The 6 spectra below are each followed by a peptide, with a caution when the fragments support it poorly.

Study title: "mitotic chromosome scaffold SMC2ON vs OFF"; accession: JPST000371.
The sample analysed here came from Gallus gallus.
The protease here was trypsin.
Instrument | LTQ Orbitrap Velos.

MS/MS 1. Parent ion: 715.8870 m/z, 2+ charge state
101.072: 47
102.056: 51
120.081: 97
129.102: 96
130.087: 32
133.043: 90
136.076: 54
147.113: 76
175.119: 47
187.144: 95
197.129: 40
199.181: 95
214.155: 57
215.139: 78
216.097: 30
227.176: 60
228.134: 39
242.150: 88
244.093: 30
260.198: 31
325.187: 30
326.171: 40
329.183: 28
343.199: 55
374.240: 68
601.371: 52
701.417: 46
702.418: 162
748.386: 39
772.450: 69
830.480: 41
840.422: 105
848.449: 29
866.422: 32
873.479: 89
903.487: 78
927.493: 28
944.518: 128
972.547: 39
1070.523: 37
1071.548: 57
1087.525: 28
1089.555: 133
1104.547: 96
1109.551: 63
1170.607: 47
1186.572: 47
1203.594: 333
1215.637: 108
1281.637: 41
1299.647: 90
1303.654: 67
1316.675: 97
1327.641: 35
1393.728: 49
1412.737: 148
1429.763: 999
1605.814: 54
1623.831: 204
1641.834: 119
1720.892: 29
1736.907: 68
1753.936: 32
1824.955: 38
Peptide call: ILNGEMAHIIYR with an M+1 precursor 99%
Precursor neutral mass: 1429.759 Da (M+1 peak); Residues whose order the peaks leave open: G4-E5, I9-Y11
What each peak is:
ion	m/z
y1 +R	175.119
y5	701.417
y6 +A	772.450
y7 +M	903.487
y9 +GE	1089.555
y10 +N	1203.594
y11 +L	1316.675
b2 +IL	227.176
b8	866.422
y9-18	1071.548
y10-17	1186.572
y11-17	1299.647
a2	199.181
prec	1429.763
imm. E	102.056
imm. Y	136.076
y5 isotope	702.418

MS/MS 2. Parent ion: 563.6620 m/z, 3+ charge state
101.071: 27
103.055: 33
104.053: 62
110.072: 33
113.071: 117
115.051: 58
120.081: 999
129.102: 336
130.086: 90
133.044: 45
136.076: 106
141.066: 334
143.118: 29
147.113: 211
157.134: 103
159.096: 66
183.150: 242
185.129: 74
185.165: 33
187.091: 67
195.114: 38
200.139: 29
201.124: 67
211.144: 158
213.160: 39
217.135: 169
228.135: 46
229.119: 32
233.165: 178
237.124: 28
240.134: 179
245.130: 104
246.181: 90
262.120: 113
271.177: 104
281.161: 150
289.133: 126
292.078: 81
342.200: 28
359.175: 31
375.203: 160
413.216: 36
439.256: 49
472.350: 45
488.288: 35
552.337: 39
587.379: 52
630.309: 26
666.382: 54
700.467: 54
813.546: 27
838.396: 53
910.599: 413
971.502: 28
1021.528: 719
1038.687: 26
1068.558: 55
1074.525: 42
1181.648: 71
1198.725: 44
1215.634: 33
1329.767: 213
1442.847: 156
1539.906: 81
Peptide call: FPIMC(cam)KPLIDILVK with an M+2 precursor 99%
Precursor neutral mass: 1687.964 Da (M+2 peak); Residues whose order the peaks leave open: none
What each peak is:
ion	m/z
y1 +K	147.113
y2 +V	246.181
y4 +IL	472.350
y5 +D	587.379
y6 +I	700.467
y7 +L	813.546
y8 +P	910.599
y9 +K	1038.687
y10 +C(cam)	1198.725
y11 +M	1329.767
y12 +I	1442.847
y13 +P	1539.906
b2 +FP	245.130
b10	1215.634
y1-18	129.102
y1-17	130.086
a2	217.135
LID internal	342.200
PLID internal	439.256
PLIDI internal	552.337
PIMC(cam)K internal	630.309
imm. M	104.053
imm. F	120.081
imm. C(cam)	133.044

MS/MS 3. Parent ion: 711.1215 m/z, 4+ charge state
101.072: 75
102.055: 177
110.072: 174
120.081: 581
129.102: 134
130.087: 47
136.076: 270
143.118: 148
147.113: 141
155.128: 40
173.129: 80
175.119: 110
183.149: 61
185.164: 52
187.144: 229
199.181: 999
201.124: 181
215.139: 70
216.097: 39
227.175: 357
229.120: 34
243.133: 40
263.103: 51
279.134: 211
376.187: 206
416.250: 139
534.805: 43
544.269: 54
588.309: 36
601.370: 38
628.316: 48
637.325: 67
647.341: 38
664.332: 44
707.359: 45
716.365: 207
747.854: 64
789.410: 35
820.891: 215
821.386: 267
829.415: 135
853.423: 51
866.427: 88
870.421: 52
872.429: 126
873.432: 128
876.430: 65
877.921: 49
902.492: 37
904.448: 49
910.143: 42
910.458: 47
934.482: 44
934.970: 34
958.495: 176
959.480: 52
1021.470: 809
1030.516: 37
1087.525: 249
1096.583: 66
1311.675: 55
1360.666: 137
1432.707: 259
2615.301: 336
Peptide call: LLEDVLHYINTVASSVEGNADK(cam)PTAK 85%
Precursor neutral mass: 2840.457 Da; Residues whose order the peaks leave open: D4-I9, N10-T11, S15-V16, G18-D21, P23-A25
What each peak is:
ion	m/z
y1 +K	147.113
y4 +PTA	416.250
y5 +K(cam)	601.370
y5^3	201.124
y9	958.495
y10 +E	1087.525
y10^2	544.269
y12^2 +SV	637.325
y13 +S	1360.666
y14^2 +A	716.365
y17^2 +NTV	873.432
y23^3	829.415
y24 +E	2615.301
y24^3	872.429
y25^3 +L	910.143
b2 +LL	227.175
b9	1096.583
b11 +NT	1311.675
y1-18	129.102
y1-17	130.087
y12-18^2	628.316
y14-18^2	707.359
b11-18^2	647.341
a2	199.181
LE-28 internal	215.139
NT internal	216.097
VE internal	229.120
LE internal	243.133
imm. E	102.055
imm. H	110.072
imm. Y	136.076

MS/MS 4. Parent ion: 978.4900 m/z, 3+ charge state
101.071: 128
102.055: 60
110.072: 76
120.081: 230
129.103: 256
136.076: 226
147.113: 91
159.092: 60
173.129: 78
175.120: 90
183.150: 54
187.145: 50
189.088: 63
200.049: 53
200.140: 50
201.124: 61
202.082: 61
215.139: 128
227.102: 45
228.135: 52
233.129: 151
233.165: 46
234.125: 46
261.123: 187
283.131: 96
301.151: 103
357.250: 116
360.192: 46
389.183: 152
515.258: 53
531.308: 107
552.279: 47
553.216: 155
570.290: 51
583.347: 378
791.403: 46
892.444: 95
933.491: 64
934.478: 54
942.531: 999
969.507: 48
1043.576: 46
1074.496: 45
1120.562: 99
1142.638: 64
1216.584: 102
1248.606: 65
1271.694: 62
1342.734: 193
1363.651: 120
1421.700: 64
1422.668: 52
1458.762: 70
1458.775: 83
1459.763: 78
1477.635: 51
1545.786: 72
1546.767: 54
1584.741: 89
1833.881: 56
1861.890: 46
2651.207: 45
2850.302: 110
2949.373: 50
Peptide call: NSVSTVTSDQESQNIAESLPYVPEPIK with an M+1 precursor 90%
Precursor neutral mass: 2932.448 Da (M+1 peak); Residues whose order the peaks leave open: N1-S2, S4-N14, S18-L19, P20-V22, P23-E24, P25-I26
What each peak is:
ion	m/z
y1 +K	147.113
y3 +PI	357.250
y5 +PE	583.347
y8 +PYV	942.531
y10 +SL	1142.638
y11 +E	1271.694
y12 +A	1342.734
b2 +NS	202.082
b3 +V	301.151
b14	1477.635
y1-18	129.103
b6-18	570.290
PYV internal	360.192
imm. Q	101.071
imm. E	102.055
imm. Y	136.076

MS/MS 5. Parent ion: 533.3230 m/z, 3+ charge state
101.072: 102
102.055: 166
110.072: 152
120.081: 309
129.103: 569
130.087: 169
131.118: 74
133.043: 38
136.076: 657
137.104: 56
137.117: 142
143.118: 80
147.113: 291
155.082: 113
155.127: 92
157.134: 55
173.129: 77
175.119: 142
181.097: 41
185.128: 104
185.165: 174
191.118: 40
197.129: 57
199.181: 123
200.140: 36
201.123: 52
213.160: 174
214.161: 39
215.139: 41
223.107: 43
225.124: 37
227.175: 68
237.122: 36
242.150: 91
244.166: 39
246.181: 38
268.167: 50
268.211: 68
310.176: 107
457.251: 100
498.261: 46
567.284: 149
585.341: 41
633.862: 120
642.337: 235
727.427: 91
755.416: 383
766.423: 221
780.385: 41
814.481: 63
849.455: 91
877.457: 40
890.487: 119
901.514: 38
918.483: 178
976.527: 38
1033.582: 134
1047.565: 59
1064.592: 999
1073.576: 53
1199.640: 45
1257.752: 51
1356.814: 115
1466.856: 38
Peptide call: no confident match
Precursor neutral mass: 1596.947 Da

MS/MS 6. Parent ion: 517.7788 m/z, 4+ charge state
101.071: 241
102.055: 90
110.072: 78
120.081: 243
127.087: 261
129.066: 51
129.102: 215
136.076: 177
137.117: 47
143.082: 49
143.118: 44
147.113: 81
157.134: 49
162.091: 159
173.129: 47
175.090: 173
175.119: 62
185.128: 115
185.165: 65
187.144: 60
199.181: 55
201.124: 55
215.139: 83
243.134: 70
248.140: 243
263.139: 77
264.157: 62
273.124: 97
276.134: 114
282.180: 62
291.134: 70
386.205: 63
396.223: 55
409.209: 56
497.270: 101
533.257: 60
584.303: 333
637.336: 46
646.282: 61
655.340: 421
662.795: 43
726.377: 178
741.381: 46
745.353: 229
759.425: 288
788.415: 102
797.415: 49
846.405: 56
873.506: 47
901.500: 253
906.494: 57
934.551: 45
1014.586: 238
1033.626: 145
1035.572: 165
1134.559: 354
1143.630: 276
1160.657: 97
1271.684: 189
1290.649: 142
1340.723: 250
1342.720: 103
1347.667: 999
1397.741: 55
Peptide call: AK(+8)HDSQLLLEQAAASTNPR(+10) 99%
Precursor neutral mass: 2067.086 Da; Residues whose order the peaks leave open: A1-L7
What each peak is:
ion	m/z
y1 +R(+10)	185.128
y2 +P	282.180
y3 +N	396.223
y4 +T	497.270
y5 +S	584.303
y6 +A	655.340
y7 +A	726.377
y8 +A	797.415
b7	788.415
b8 +L	901.500
b9 +L	1014.586
b10 +E	1143.630
b11 +Q	1271.684
b12 +A	1342.720
y6-18	637.336
a8	873.506
imm. Q	101.071
imm. E	102.055
imm. H	110.072